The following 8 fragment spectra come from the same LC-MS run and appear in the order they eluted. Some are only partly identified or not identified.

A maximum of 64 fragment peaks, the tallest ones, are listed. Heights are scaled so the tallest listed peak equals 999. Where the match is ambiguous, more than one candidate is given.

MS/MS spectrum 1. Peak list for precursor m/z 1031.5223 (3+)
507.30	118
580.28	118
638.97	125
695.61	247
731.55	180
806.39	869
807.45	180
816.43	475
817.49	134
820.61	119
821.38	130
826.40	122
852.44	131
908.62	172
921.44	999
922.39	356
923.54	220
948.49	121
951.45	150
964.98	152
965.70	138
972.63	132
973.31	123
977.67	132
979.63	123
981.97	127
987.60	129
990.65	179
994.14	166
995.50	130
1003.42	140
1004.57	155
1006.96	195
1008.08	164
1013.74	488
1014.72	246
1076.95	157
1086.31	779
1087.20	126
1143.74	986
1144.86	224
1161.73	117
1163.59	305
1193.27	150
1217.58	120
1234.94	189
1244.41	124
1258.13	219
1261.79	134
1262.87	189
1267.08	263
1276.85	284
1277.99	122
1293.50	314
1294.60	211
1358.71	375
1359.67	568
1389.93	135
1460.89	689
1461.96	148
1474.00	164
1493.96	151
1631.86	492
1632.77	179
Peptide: KGPAPELQGVEVALAPEELELDPMAMTQK picked at isotope +1
Estimated confidence: 0.75
Alternative assignments: none of these (confidence 0.25)
Annotated peaks:
y4	507.30
y7	806.39
y8	921.44
y10	1163.59
y14	1631.86
y14++	816.43
b6	580.28
b8	821.38
b10	977.67
b13	1276.85
b14	1389.93
b14++	695.61
b15	1460.89
b19++	964.98
b21++	1086.31
b22++	1143.74
b25++	1293.50
b26++	1358.71
b13++ or y11++	638.97
y16++ or b18++	908.62
y7 M+1	807.45
y8 M+1	922.39
b13 M+1	1277.99
b15 M+1	1461.96
y14 M+1	1632.77

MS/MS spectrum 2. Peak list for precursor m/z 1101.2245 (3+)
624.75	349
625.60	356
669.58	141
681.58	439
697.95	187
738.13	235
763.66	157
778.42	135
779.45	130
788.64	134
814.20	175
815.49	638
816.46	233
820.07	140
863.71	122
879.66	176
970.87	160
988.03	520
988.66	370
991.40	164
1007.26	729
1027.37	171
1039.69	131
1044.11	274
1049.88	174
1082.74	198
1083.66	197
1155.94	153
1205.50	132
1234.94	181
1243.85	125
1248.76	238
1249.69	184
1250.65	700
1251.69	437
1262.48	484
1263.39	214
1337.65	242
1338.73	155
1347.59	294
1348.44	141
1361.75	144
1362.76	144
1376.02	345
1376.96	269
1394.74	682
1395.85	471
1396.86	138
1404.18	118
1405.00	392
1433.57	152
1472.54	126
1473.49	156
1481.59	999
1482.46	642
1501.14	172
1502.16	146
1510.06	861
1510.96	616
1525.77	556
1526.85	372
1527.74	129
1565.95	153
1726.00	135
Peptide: GPQGPGGGGINVQEILTSIMGSPNSHPSEELLK picked at isotope +1
Estimated confidence: 0.50
Alternative assignments: GPQGPGGGGINVQ[+0.9840]EILTSIMGSPNSHPSEELLK (confidence 0.15); GPQGPGGGGINVQEILTSIMGSPN[+0.9840]SHPSEELLK (confidence 0.05); none of these (confidence 0.30)
Annotated peaks, taking the likeliest candidate:
y7	815.49
y9	1039.69
y11	1250.65
y12	1337.65
y12++	669.58
y13	1394.74
y13++	697.95
y14	1525.77
y14++	763.66
y15++	820.07
y16	1726.00
y16++	863.71
y18++	970.87
y19++	1027.37
y21++	1155.94
y22++	1205.50
y23++	1262.48
y25++	1347.59
y26++	1376.02
y27++	1404.18
y29++	1481.59
y29+++	988.03
y30++	1510.06
y30+++	1007.26
y31+++	1049.88
b10	778.42
b12	991.40
b14	1248.76
b15	1361.75
b16++	738.13
b17++	788.64
b26++	1243.85
y20-H2O++	1082.74
b19-H2O++ or y24+++	879.66
y7 M+1	816.46
b14 M+1	1249.69
y11 M+1	1251.69
y12 M+1	1338.73
b15 M+1	1362.76
y13 M+1	1395.85
y14 M+1	1526.85

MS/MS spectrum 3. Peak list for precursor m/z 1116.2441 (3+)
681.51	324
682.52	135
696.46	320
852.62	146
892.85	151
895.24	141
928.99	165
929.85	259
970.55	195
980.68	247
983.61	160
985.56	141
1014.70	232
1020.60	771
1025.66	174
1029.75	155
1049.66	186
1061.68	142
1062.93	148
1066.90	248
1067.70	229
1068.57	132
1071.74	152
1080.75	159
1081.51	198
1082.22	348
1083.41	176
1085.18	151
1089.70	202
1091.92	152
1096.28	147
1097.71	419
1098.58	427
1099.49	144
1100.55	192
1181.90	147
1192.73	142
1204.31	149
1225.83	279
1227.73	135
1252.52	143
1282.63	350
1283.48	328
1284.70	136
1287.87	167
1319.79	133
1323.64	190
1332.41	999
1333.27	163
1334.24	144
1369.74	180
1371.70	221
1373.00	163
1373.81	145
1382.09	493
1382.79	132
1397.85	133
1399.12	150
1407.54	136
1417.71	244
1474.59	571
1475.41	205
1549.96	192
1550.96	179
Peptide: DALVNAVVDSLSAYGSTVSNLQHSALMAPSSLK picked at isotope +1
Estimated confidence: 0.35
Alternative assignments: DALVNAVVDSLSAYGSTVSN[+0.9840]LQHSALMAPSSLK (confidence 0.20); DALVN[+0.9840]AVVDSLSAYGSTVSNLQHSALMAPSSLK (confidence 0.10); none of these (confidence 0.35)
Annotated peaks, taking the likeliest candidate:
y13	1382.79
y17++	892.85
y21++	1081.51
y23++	1181.90
y25++	1282.63
y26++	1332.41
y27++	1382.09
y28++	1417.71
y29++	1474.59
b11	1097.71
b27++ or y27-H2O++	1373.00

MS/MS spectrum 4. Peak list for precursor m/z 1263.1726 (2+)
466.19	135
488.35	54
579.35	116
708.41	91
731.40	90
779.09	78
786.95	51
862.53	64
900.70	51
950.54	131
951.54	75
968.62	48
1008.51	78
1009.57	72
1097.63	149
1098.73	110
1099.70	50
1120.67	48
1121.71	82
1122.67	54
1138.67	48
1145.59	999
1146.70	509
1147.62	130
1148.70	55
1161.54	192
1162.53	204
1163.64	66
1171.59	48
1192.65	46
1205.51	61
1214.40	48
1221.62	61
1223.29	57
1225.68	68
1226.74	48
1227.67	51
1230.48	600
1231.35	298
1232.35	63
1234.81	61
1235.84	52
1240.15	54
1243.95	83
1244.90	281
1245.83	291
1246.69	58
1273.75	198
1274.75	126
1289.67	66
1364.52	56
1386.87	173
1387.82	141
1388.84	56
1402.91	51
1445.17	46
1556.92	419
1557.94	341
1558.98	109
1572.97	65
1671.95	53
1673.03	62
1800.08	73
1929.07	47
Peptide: QGALLLEQDGIIKPWMGGEISLR picked at isotope +1
Estimated confidence: 0.25
Alternative assignments: Q[+0.9840]GALLLEQDGIIKPWMGGEISLR (confidence 0.15); none of these (confidence 0.60)
Annotated peaks, taking the likeliest candidate:
y4	488.35
y7	731.40
y8	862.53
y10	1145.59
y11	1273.75
y12	1386.87
y14	1556.92
y14++	779.09
y15	1671.95
y16	1800.08
y16++	900.70
y17	1929.07
b9	968.62
b11	1138.67
b5-NH3	466.19
b6-NH3	579.35
b7-NH3	708.41
b9-H2O	950.54
b10-NH3	1008.51
b11-H2O	1120.67
b11-NH3	1121.71
b12-NH3	1234.81
b11-NH3 M+1	1122.67
y10 M+1	1146.70
b12-NH3 M+1	1235.84
y11 M+1	1274.75
y12 M+1	1387.82
y14 M+1	1557.94
y15 M+1	1673.03

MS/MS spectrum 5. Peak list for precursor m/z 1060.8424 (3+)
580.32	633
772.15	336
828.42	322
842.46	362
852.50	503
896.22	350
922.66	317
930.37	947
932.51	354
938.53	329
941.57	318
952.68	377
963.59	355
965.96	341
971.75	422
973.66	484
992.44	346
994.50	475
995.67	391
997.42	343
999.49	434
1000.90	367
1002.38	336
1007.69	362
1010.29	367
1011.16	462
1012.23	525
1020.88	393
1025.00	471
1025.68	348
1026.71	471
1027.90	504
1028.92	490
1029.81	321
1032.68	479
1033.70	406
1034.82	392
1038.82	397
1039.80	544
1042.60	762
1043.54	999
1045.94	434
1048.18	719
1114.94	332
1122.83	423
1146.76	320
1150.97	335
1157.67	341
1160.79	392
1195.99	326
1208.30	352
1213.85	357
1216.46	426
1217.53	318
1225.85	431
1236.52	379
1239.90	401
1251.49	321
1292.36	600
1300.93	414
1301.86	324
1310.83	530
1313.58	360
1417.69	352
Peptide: LLAETHYQLGLAYGYN[+0.9840]SQYDEAVAQFSK
Estimated confidence: 0.50
Alternative assignments: LLAETHYQLGLAYGYNSQ[+0.9840]YDEAVAQFSK (confidence 0.20); LLAETHYQLGLAYGYNSQYDEAVAQFSK picked at isotope +1 (confidence 0.05); none of these (confidence 0.25)
Annotated peaks, taking the likeliest candidate:
y5	580.32
y9	994.50
y10	1157.67
y17++	971.75
y18++	1027.90
b7	828.42
b12	1310.83
b22++	1251.49

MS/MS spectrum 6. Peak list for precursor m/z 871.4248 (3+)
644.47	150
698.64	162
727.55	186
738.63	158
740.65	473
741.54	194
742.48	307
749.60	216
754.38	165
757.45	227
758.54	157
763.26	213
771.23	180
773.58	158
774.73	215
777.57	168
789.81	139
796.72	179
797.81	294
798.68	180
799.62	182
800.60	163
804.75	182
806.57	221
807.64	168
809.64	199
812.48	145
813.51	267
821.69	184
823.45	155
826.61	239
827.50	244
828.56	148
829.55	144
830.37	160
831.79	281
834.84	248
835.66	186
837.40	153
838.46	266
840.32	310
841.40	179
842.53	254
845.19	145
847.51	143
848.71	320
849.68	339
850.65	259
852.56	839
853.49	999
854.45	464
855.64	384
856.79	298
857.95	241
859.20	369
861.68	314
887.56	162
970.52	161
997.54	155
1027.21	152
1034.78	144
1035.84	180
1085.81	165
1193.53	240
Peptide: MQQKKSQDLESVQEVGGSYWQR picked at isotope +1
Estimated confidence: 0.35
Alternative assignments: none of these (confidence 0.65)
Annotated peaks:
y7	853.49
y12++	698.64
y19+++	742.48
b5	644.47
b7	859.20
b14++	830.37
y7 M+1	854.45

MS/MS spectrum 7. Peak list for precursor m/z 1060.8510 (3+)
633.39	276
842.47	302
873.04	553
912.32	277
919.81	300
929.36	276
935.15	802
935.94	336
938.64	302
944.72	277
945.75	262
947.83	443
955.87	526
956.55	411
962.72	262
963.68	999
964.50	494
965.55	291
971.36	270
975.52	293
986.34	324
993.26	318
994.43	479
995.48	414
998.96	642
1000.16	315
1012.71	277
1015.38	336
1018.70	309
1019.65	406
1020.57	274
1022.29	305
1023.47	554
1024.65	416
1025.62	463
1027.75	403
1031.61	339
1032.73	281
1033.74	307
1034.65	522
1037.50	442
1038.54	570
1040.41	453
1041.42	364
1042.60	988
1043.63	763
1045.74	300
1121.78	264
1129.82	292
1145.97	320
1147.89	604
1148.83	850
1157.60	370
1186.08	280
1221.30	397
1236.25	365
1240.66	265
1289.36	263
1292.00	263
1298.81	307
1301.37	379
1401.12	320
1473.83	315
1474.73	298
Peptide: LLAETHYQLGLAYGYN[+0.9840]SQYDEAVAQFSK
Estimated confidence: 0.30
Alternative assignments: LLAETHYQLGLAYGYNSQYDEAVAQFSK picked at isotope +1 (confidence 0.25); LLAETHYQLGLAYGYNSQ[+0.9840]YDEAVAQFSK (confidence 0.25); none of these (confidence 0.20)
Annotated peaks, taking the likeliest candidate:
y9	994.43
y10	1157.60
y17++	971.36
y27+++	1023.47
b8	956.55
b13	1473.83
b18++	1012.71
b23++	1301.37
b25++	1401.12
b13 M+1	1474.73

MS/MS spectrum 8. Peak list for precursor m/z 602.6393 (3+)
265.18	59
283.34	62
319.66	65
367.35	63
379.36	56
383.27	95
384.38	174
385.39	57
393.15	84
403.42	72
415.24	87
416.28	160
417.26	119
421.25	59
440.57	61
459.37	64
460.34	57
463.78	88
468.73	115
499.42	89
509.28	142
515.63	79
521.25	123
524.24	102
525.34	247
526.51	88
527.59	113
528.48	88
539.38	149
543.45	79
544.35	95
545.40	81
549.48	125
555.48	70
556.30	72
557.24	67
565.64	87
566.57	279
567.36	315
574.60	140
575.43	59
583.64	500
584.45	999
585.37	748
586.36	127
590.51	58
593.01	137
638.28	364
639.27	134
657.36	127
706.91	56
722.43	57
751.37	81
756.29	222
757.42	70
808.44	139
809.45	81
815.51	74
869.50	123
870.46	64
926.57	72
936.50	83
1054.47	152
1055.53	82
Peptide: TGDAAQIVIGAGINM[+15.9949]AMR picked at isotope +1
Estimated confidence: 0.90
Annotated peaks:
y4	524.24
y5	638.28
y5++	319.66
y6	751.37
y7	808.44
y9	936.50
y9++	468.73
y10++	525.34
b5	416.28
b6	544.35
b7	657.36
b8	756.29
b9	869.50
b10	926.57
b10++	463.78
b11++	499.42
b12	1054.47
b13++	584.45
y5 M+1	639.27
b8 M+1	757.42
y7 M+1	809.45
b9 M+1	870.46
b12 M+1	1055.53

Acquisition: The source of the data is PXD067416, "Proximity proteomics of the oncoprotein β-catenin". The sample was obtained from Homo sapiens. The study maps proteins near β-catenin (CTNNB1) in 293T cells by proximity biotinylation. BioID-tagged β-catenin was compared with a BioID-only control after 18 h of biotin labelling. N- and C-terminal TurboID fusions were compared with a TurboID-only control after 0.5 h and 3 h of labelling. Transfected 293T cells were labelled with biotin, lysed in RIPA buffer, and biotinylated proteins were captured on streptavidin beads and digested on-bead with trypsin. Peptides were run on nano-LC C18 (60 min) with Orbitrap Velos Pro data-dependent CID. Sample details: strain: HEK293T; material: cells, streptavidin pull-down of biotinylated proteins; treatment: biotin; dose: 50 µM biotin; time: 18 h biotin labelling; medium: DMEM with 10% fetal bovine serum. The protein sample was treated with trypsin for digestion. The measurements used LTQ Orbitrap Velos as the mass spectrometer and CID for fragmentation. The fragment scans are low resolution (about ±0.5 m/z).